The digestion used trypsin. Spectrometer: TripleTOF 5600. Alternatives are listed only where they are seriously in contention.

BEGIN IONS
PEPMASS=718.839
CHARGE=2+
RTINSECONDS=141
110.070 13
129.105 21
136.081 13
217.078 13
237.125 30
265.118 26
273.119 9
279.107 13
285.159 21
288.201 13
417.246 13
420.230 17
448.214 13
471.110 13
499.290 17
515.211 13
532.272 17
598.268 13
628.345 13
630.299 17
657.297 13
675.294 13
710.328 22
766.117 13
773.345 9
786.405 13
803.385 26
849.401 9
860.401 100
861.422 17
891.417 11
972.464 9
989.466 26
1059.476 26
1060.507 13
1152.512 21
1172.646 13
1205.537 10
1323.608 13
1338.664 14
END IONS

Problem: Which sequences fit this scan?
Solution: LGNYEGGVDDEIR (confidence 99%)

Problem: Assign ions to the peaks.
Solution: 285.16: b(3), 288.20: y(2), 417.25: y(3), 448.21: b(4), 532.27: y(4), 710.33: precursor-NH3++, 773.35: b(8)-NH3, 803.39: y(7), 860.40: y(8), 989.47: y(9), 1152.51: y(10)

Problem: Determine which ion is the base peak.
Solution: m/z 860.401 is assigned as y(8), that is, the last 8 residues (GGVDDEIR), charge 1+.